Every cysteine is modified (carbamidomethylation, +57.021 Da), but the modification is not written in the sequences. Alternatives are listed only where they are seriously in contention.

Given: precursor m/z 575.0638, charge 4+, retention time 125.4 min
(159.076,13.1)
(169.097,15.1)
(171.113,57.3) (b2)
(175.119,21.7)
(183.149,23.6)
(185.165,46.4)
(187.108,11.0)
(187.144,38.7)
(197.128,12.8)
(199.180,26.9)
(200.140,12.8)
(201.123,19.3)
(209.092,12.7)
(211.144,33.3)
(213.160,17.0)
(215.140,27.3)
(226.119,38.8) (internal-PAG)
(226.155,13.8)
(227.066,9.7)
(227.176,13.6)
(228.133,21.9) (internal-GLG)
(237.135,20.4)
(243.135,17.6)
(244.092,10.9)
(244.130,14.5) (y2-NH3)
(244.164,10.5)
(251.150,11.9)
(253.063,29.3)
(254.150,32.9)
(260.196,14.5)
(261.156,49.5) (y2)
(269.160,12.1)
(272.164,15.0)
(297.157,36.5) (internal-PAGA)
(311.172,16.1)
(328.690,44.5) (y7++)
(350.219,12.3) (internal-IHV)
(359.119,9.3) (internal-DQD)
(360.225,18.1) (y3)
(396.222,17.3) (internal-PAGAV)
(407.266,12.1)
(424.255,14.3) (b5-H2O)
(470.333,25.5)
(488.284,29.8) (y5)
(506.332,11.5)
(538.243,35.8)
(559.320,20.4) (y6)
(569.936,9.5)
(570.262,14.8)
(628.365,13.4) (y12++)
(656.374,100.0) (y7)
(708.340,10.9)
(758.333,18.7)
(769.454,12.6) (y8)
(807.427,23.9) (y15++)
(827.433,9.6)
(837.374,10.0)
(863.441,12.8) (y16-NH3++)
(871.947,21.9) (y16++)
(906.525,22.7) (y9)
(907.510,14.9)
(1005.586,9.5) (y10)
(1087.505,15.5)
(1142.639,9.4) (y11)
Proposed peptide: LGLGTLEDQDIHVHLPAGAVNK
Confidence: near certain
Mods: none
Calculated monoisotopic mass: 2296.2175 Da
Mass error: +3.7 ppm
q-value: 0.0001
From protein: Lon protease homolog 2, peroxisomal (lonp-2, Q9XW87)
Position in protein: 647-668
Organism: Caenorhabditis elegans
Observed mass: 2296.226 Da
Stretches of unproven order: L1-G2, L3-L6, D8-D10, G18-A19, N21-K22

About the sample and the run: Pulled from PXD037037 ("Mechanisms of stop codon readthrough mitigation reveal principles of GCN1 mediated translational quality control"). Organisms in this study: Caenorhabditis elegans and Homo sapiens. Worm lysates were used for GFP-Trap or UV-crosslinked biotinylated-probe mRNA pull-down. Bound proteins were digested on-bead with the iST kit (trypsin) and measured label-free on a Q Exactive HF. For digestion, trypsin was used. Peptides were fragmented with HCD and the spectra were recorded on Q Exactive HF.